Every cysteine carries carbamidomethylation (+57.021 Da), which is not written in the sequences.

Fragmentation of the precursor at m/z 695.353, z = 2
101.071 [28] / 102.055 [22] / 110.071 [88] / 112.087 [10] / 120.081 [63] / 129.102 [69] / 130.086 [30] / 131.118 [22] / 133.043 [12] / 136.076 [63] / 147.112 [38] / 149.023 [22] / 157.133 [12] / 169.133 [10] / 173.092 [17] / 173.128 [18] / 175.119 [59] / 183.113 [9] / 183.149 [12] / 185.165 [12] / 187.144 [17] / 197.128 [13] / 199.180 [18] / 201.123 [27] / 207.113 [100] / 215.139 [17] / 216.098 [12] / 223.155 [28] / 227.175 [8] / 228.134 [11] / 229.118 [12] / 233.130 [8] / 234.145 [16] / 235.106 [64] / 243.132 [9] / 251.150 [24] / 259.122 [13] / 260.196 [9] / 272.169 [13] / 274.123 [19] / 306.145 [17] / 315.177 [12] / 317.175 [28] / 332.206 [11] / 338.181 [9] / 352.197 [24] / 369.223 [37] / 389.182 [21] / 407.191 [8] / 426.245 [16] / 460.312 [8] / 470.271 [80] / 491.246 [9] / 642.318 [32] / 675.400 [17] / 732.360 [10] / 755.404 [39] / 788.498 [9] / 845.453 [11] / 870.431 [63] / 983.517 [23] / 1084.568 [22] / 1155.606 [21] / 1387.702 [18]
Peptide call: SFATIDLGDTPPR
Certainty: 99%
Close rivals: none in contention
Modifications: none | Explained intensity: 50% | Backbone bonds with an ion: 10 of 12 | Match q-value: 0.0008 | Neutral mass: 1388.691 Da | Termini: one end was not made by the enzyme
What each peak is: 207.113: a2, 470.271: y4, 235.106: b2, 120.081: imm. F, 870.431: y8, 175.119: y1, 755.404: y7, 369.223: y3, 642.318: y6, 201.123: int(ID-28), 352.197: y3-17, 983.517: y9, 1084.568: y10, 1155.606: y11, 389.182: b4-18, 215.139: int(TI), 187.144: int(TI-28), 306.145: b3, 173.092: int(AT), 197.128: int(TI-18), 272.169: y2, 229.118: int(ID), 112.087: imm. R-17, 407.191: b4

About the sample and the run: Sampled organism(s): Schistosoma mansoni. Sample details: material: male posterior third (back end); time: adult, 45 days after mouse infection; sex: male. Peptides were generated by digestion with trypsin.